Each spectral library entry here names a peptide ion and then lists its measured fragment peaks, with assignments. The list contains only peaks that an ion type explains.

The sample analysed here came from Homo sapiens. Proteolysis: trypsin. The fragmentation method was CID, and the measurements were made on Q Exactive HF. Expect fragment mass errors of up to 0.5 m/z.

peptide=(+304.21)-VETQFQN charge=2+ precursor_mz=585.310
m/z:243.1 I:6 ann:y2-H2O / m/z:261.1 I:12 ann:y2 / m/z:391.3 I:10 ann:y3-NH3 / m/z:404.3 I:10 ann:b1 /
m/z:408.2 I:20 ann:y3 / m/z:533.3 I:17 ann:b2 / m/z:576.5 I:41 ann:precursor-H2O++ / m/z:634.3 I:10 ann:b3 /
m/z:637.3 I:7 ann:y5 / m/z:762.4 I:100 ann:b4 / m/z:763.4 I:11 ann:b4 isotope / m/z:766.3 I:5 ann:y6 /
m/z:909.5 I:47 ann:b5 / m/z:910.5 I:7 ann:b5 isotope / m/z:1037.5 I:16 ann:b6 / m/z:1038.5 I:3 ann:b6 isotope
ID confidence: 0.99

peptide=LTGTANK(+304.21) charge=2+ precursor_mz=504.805
m/z:215.2 I:3 ann:b2 / m/z:355.2 I:4 ann:b4-H2O / m/z:373.2 I:7 ann:b4 / m/z:397.8 I:14 ann:y5++ /
m/z:416.2 I:5 ann:a5 / m/z:426.2 I:14 ann:b5-H2O / m/z:444.3 I:13 ann:b5 / m/z:448.2 I:9 ann:y6++ /
m/z:451.3 I:31 ann:y1 / m/z:452.3 I:6 ann:y1 isotope / m/z:495.9 I:100 ann:precursor-H2O++ / m/z:541.3 I:4 ann:b6-NH3 /
m/z:558.3 I:5 ann:b6 / m/z:565.4 I:48 ann:y2 / m/z:566.3 I:4 ann:y2 isotope / m/z:636.4 I:25 ann:y3 /
m/z:737.5 I:4 ann:y4 / m/z:794.5 I:7 ann:y5
ID confidence: 0.99

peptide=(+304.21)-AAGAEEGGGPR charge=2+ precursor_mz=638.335
m/z:255.1 I:10 ann:y2-NH3 / m/z:312.1 I:12 ann:y3-NH3 / m/z:348.2 I:18 ann:a1 / m/z:376.3 I:56 ann:b1 /
m/z:426.2 I:11 ann:y5-NH3 / m/z:443.3 I:100 ann:y5 / m/z:444.3 I:14 ann:y5 isotope / m/z:447.3 I:35 ann:b2 /
m/z:504.3 I:16 ann:b3 / m/z:572.3 I:79 ann:y6 / m/z:575.3 I:26 ann:b4 / m/z:629.5 I:71 ann:precursor-H2O++ /
m/z:701.3 I:15 ann:y7 / m/z:704.4 I:71 ann:b5 / m/z:705.4 I:8 ann:b5 isotope / m/z:772.4 I:10 ann:y8 /
m/z:805.4 I:12 ann:a6 / m/z:829.4 I:44 ann:y9 / m/z:833.4 I:87 ann:b6 / m/z:834.4 I:12 ann:b6 isotope /
m/z:890.4 I:13 ann:b7 / m/z:900.4 I:85 ann:y10 / m/z:901.4 I:18 ann:y10 isotope / m/z:947.5 I:23 ann:b8 /
m/z:1004.5 I:40 ann:b9 / m/z:1101.5 I:9 ann:b10
ID confidence: 0.99

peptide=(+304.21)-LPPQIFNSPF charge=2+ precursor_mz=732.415
m/z:263.2 I:36 ann:y2 / m/z:350.2 I:16 ann:y3 / m/z:390.3 I:13 ann:a1 / m/z:418.3 I:83 ann:b1 /
m/z:611.3 I:16 ann:y5 / m/z:723.6 I:100 ann:precursor-H2O++ / m/z:853.5 I:28 ann:b5 / m/z:1000.6 I:15 ann:b6 /
m/z:1046.5 I:87 ann:y9 / m/z:1047.5 I:21 ann:y9 isotope / m/z:1114.6 I:16 ann:b7 / m/z:1201.7 I:72 ann:b8 /
m/z:1202.6 I:16 ann:b8 isotope
ID confidence: 0.99

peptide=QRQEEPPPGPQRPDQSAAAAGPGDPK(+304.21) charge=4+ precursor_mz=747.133
m/z:274.8 I:10 ann:y2++ / m/z:409.4 I:25 ann:y5++ / m/z:437.9 I:17 ann:y6++ / m/z:451.3 I:6 ann:y1 /
m/z:548.4 I:73 ann:y2 / m/z:549.4 I:15 ann:y2 isotope / m/z:663.4 I:5 ann:y3 / m/z:671.3 I:2 ann:b5 /
m/z:681.2 I:9 ann:b19+++ / m/z:703.4 I:2 ann:y4-NH3 / m/z:704.9 I:10 ann:b20+++ / m/z:723.9 I:18 ann:b21+++ /
m/z:793.4 I:2 ann:y14++ / m/z:813.8 I:100 ann:b24+++ / m/z:817.5 I:10 ann:y5 / m/z:818.4 I:4 ann:y5 isotope /
m/z:874.5 I:5 ann:y6 / m/z:875.5 I:3 ann:y6 isotope / m/z:985.6 I:5 ann:b18++ / m/z:1021.2 I:10 ann:b19++ /
m/z:1056.8 I:29 ann:b20++ / m/z:1085.3 I:41 ann:b21++ / m/z:1162.3 I:2 ann:b23++ / m/z:1219.9 I:15 ann:b24++
ID confidence: 0.99